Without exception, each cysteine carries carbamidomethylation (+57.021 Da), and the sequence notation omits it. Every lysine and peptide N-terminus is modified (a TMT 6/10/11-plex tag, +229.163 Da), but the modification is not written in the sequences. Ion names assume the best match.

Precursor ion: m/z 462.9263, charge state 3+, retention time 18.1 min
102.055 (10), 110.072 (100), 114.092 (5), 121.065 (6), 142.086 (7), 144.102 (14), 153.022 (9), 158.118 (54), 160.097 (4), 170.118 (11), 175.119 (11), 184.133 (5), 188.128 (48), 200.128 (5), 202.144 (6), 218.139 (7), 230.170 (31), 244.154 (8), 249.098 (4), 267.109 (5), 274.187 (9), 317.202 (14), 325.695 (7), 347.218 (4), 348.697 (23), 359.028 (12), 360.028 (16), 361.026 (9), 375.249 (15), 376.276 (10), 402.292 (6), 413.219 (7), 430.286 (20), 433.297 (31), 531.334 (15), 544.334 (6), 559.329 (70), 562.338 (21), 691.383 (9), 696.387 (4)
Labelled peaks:
m/z 102.055: immonium E
m/z 110.072: immonium H
m/z 230.170: whole tag
m/z 249.098: int(EH-H2O)
m/z 267.109: int(EH)
m/z 317.202: b_1
m/z 348.697: b_4++
m/z 376.276: y_1
m/z 402.292: a_2
m/z 413.219: b_5++
m/z 430.286: b_2
m/z 433.297: y_2
m/z 531.334: a_3
m/z 544.334: y_3-H2O
m/z 559.329: b_3
m/z 562.338: y_3
m/z 691.383: y_4
m/z 696.387: b_4
Candidates, best first: {"SLEHEEGK": 0.99}
Chemical formula: C54[13C]8H101N13[15N]2O20
Precursor error: +1.0 ppm
Matched intensity: 59%
Bonds covered: 7 of 7
Neutral mass: 1385.757 Da

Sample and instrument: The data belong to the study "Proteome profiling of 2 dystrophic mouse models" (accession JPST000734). The sample was taken from Mus musculus. Conditions of this sample: strain: C57BL/6 background; material: tibialis anterior muscle; health: mixed: healthy and Duchenne muscular dystrophy models; multiplexed genotypes: wild type, mdx, mdx52 (3 mice each); fraction: IEF fraction 67. The digesting enzyme was trypsin. Acquisition details: instrument Q Exactive, fragmentation HCD.